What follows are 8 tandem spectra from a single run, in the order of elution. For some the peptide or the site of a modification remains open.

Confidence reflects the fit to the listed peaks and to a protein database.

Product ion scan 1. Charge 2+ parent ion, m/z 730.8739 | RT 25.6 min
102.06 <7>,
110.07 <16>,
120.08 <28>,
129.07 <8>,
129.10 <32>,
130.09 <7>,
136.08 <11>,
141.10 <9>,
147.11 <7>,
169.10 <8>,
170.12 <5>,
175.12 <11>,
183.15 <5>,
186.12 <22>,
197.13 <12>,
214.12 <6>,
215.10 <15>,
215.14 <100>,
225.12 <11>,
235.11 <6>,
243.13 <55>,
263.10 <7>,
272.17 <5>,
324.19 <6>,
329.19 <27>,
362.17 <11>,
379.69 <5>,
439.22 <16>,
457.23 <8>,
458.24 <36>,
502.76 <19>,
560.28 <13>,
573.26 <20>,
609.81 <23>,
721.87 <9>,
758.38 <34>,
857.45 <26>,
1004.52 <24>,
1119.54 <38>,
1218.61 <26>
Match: EIVDFVK(cam)DEGPR (more likely than not)
Interpreted peaks:
- 102.06: a1
- 120.08: imm F
- 175.12: y1
- 215.10: internal-VD
- 215.14: a2
- 225.12: b2-H2O
- 235.11: internal-DF-CO
- 243.13: b2
- 263.10: internal-DF
- 272.17: y2
- 324.19: b3-H2O
- 329.19: y3
- 362.17: internal-VDF
- 379.69: y6^2+
- 439.22: b4-H2O
- 457.23: b4
- 458.24: y4
- 502.76: y8^2+
- 560.28: y9^2+
- 573.26: y5
- 609.81: y10^2+
- 721.87: precursor-H2O^2+
- 758.38: y6
- 857.45: y7
- 1004.52: y8
- 1119.54: y9
- 1218.61: y10

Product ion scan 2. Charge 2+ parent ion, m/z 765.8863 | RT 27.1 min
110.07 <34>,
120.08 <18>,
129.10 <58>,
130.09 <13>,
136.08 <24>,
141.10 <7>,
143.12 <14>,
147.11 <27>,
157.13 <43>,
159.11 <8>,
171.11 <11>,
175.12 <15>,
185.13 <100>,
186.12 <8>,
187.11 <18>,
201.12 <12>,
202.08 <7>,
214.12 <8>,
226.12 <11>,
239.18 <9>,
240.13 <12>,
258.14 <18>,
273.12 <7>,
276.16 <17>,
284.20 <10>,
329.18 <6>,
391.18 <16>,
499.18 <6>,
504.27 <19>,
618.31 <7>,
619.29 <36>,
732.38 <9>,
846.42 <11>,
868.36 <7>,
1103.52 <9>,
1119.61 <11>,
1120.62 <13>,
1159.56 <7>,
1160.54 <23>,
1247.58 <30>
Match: LAVSGGAENIN(deam)LDEK (highly likely); LAVSGGAEN(deam)INLDEK (less likely)
Species: Roseburia intestinalis
Interpreted peaks, taking the likeliest candidate:
- 129.10: y1-H2O
- 130.09: y1-NH3
- 143.12: internal-AV-CO
- 147.11: y1
- 157.13: a2
- 159.11: internal-VS-CO
- 171.11: internal-AV
- 185.13: b2
- 187.11: internal-VS
- 202.08: internal-SGG
- 258.14: y2-H2O
- 273.12: internal-SGGA
- 276.16: y2
- 284.20: b3
- 391.18: y3
- 504.27: y4
- 619.29: y5
- 732.38: y6
- 846.42: y7
- 1103.52: y10
- 1160.54: y11
- 1247.58: y12

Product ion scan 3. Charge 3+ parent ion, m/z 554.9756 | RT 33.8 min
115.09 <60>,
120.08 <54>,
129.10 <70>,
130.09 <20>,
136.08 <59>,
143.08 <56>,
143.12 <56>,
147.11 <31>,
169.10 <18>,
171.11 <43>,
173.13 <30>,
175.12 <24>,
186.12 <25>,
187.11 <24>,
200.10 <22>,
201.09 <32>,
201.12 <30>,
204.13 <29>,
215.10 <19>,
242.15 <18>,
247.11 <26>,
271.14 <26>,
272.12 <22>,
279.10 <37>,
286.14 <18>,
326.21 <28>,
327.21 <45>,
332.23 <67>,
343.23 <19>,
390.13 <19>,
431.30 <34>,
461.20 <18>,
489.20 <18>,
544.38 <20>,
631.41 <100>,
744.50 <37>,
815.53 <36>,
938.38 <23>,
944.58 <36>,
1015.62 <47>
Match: AAQYDVAEAISLVK(cam)K (more likely than not)
Interpreted peaks:
- 115.09: a2
- 129.10: y1-H2O
- 130.09: y1-NH3
- 136.08: imm Y
- 143.08: b2
- 143.12: internal-VA-CO
- 147.11: y1
- 171.11: internal-VA
- 173.13: internal-IS-CO
- 187.11: internal-DV-CO
- 200.10: internal-AQ
- 201.09: internal-AE
- 201.12: internal-IS
- 215.10: internal-DV
- 271.14: b3
- 272.12: internal-AEA
- 279.10: internal-YD
- 286.14: internal-DVA
- 332.23: y2
- 431.30: y3
- 544.38: y4
- 631.41: y5
- 744.50: y6
- 815.53: y7
- 944.58: y8
- 1015.62: y9

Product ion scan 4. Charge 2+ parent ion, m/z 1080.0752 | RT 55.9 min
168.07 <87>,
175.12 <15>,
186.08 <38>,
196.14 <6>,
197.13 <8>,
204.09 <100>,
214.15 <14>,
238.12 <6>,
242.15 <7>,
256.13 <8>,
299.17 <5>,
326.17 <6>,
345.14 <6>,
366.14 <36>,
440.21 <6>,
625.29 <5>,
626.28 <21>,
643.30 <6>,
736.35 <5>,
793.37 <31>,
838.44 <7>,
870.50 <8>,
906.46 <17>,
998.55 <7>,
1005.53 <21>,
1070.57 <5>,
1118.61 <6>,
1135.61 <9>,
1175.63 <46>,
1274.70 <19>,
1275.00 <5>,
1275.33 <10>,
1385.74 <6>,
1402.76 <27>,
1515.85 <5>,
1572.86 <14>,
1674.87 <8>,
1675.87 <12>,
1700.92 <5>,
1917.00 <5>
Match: QITDQGIQVGIVIGGGNFWR via the M+1 peak (almost certain)
Species: Roseburia intestinalis
Interpreted peaks:
- 175.12: y1
- 214.15: a2
- 242.15: b2
- 299.17: internal-QGI
- 326.17: b3-NH3
- 345.14: internal-TDQ
- 440.21: b4-H2O
- 625.29: b6-H2O
- 626.28: b6-NH3
- 643.30: b6
- 736.35: y6
- 793.37: y7
- 906.46: y8
- 1005.53: y9
- 1070.57: precursor-H2O^2+
- 1118.61: y10
- 1135.61: b11-H2O
- 1175.63: y11
- 1274.70: y12
- 1385.74: y13-NH3
- 1402.76: y13
- 1515.85: y14
- 1572.86: y15
- 1700.92: y16
- 1917.00: y18

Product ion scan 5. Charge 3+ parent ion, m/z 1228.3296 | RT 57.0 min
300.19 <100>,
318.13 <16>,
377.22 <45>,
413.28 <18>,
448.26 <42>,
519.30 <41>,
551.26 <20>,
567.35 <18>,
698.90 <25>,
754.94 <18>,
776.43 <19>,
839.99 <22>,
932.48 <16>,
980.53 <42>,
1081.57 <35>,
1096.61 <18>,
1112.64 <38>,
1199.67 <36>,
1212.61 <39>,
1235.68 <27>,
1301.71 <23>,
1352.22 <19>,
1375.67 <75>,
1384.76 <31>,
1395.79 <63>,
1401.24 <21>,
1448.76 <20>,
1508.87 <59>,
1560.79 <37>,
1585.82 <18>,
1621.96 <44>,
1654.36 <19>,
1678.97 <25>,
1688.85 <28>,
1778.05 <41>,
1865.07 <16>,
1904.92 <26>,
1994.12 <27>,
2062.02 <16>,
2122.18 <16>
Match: SVLLTAEELRSPVILGVSEGAGKYMTGFGTVAAMVK via the M+1 peak (almost certain)
Species: Roseburia intestinalis
Interpreted peaks:
- 300.19: b3
- 377.22: y3
- 413.28: b4
- 448.26: y4
- 519.30: y5
- 567.35: b6-H2O
- 754.94: b14^2+
- 776.43: y8
- 839.99: b16^2+
- 980.53: y10
- 1081.57: y11
- 1112.64: b10
- 1199.67: b11
- 1212.61: y12
- 1235.68: b24^2+
- 1375.67: y13
- 1395.79: b13
- 1508.87: b14
- 1560.79: y15
- 1621.96: b15
- 1678.97: b16
- 1688.85: y17
- 1778.05: b17
- 1865.07: b18
- 1904.92: y19
- 1994.12: b19
- 2122.18: b21

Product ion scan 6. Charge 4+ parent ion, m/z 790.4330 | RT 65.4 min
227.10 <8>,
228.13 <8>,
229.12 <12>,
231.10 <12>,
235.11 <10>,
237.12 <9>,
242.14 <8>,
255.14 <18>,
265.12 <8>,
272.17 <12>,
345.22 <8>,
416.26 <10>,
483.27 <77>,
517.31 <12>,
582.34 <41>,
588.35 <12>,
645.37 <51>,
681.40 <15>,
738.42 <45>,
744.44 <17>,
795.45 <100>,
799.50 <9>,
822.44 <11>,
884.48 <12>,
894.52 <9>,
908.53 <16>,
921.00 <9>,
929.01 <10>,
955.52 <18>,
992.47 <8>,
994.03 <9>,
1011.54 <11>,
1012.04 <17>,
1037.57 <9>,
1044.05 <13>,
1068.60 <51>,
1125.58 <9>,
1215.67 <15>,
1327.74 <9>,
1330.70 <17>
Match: SGLLDRIEAIFDKEGITYVELGGVVPNPR via the M+1 peak (almost certain)
Interpreted peaks:
- 228.13: internal-LGG
- 229.12: internal-LD
- 237.12: internal-TY-CO
- 242.14: y4^2+
- 255.14: y2-NH3
- 265.12: internal-TY
- 272.17: y2
- 483.27: y4
- 582.34: y5
- 681.40: y6
- 738.42: y7
- 795.45: y8
- 884.48: b8
- 908.53: y9
- 921.00: b17-H2O^2+
- 955.52: b9
- 1011.54: b18^2+
- 1012.04: b18^2+ 13C
- 1037.57: y10
- 1068.60: b10
- 1125.58: b20^2+
- 1215.67: b11
- 1330.70: b12

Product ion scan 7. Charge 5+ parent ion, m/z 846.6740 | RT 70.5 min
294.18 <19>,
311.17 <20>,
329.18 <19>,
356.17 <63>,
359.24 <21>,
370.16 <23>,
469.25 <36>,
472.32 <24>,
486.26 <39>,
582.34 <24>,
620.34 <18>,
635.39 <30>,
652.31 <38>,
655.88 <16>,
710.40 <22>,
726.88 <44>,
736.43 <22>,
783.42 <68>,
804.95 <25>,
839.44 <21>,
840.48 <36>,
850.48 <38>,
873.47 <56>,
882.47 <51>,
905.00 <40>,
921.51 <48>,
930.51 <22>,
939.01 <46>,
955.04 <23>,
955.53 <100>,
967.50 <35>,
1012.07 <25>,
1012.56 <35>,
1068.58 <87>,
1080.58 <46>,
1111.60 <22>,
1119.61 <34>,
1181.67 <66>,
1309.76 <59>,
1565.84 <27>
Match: FAHLLQEGAIKEDIPTLLTNLTEAEAVKLFANTYLALR via the M+2 peak (almost certain)
Interpreted peaks:
- 311.17: internal-LTN-H2O
- 329.18: internal-LTN
- 356.17: b3
- 359.24: y3
- 469.25: b4
- 472.32: y4
- 486.26: internal-IKED
- 582.34: b5
- 635.39: y5
- 710.40: b6
- 726.88: b13^2+
- 736.43: y6
- 783.42: b14^2+
- 804.95: y14^2+
- 839.44: b7
- 840.48: y15^2+
- 850.48: y7
- 873.47: b16-H2O^2+
- 882.47: b16^2+
- 905.00: y16^2+
- 921.51: y8
- 930.51: b17-NH3^2+
- 939.01: b17^2+
- 955.53: y17^2+
- 967.50: b9
- 1068.58: y9
- 1080.58: b10
- 1119.61: y20^2+
- 1181.67: y10
- 1309.76: y11
- 1565.84: b14

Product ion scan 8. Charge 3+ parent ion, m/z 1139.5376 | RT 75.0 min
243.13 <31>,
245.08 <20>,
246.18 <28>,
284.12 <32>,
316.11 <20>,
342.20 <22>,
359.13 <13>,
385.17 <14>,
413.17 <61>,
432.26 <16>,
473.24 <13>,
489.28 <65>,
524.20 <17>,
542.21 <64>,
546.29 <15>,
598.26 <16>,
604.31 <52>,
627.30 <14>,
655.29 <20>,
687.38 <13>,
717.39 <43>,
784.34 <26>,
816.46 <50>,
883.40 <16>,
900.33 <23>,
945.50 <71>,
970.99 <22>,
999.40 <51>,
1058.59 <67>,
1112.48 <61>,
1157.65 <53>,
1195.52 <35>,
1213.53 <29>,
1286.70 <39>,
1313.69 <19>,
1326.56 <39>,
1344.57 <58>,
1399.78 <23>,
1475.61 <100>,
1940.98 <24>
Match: DETNTDSHVITMMPEGEELEVLEVLDGWVK via the M+1 peak (about even); DETNTDSHVITMMPEGEELEVIEVLDGWVK via the M+1 peak (about even)
Interpreted peaks, taking the likeliest candidate:
- 243.13: internal-EL
- 245.08: b2
- 246.18: y2
- 284.12: internal-PEG
- 316.11: internal-EGE
- 342.20: internal-LEV
- 359.13: internal-DGW
- 413.17: internal-PEGE
- 432.26: y3
- 489.28: y4
- 542.21: internal-PEGEE
- 598.26: b11-H2O^2+
- 604.31: y5
- 655.29: internal-PEGEEL
- 717.39: y6
- 816.46: y7
- 900.33: b8
- 945.50: y8
- 970.99: y17^2+
- 999.40: b9
- 1058.59: y9
- 1112.48: b10
- 1157.65: y10
- 1195.52: b11-H2O
- 1213.53: b11
- 1286.70: y11
- 1326.56: b12-H2O
- 1344.57: b12
- 1399.78: y12
- 1475.61: b13
- 1940.98: y17

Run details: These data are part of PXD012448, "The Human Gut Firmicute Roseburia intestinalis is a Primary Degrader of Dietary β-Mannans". The analysed material came from Roseburia intestinalis L1-82. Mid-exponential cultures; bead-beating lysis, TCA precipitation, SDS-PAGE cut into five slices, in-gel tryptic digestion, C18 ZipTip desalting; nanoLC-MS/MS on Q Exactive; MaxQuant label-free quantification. The protease here was trypsin. Instrument: Q Exactive (fragmentation by HCD).